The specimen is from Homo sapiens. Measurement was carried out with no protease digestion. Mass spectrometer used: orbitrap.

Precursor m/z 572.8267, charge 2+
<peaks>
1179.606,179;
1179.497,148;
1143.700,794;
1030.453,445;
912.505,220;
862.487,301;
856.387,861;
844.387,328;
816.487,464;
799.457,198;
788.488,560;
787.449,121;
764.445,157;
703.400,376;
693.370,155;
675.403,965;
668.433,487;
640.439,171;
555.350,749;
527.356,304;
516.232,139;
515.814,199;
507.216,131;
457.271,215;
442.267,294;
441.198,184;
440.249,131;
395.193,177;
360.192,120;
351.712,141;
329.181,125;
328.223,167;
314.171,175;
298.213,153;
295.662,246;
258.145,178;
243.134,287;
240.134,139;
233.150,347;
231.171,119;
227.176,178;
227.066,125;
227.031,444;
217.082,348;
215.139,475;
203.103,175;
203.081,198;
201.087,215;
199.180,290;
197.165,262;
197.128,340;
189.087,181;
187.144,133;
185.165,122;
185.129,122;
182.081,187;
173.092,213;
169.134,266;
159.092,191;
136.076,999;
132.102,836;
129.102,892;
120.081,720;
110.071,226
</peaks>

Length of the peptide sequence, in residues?
The peptide is 10 residues long.

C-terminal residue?
Leucine or isoleucine, i.e. L/I.

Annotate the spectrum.
mz,ion
132.102,y1
233.150,y2
258.145,b2
329.181,b3
442.267,b4
555.350,b5
668.433,b6
912.505,b8
215.139,y2-H2O
240.134,b2-H2O
527.356,a5
640.439,a6
298.213,int. ALL
314.171,int. EAL

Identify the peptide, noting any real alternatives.
KEALLIEDTL, 0.99

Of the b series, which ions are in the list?
b2, b3, b4, b5, b6 and b8.

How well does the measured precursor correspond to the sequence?
The calculated value is m/z 572.8266, and the resulting error is +0.1 ppm.

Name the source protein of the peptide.
ATP-binding cassette sub-family C member 3 (ABCC3, O15438), residues 874 to 883.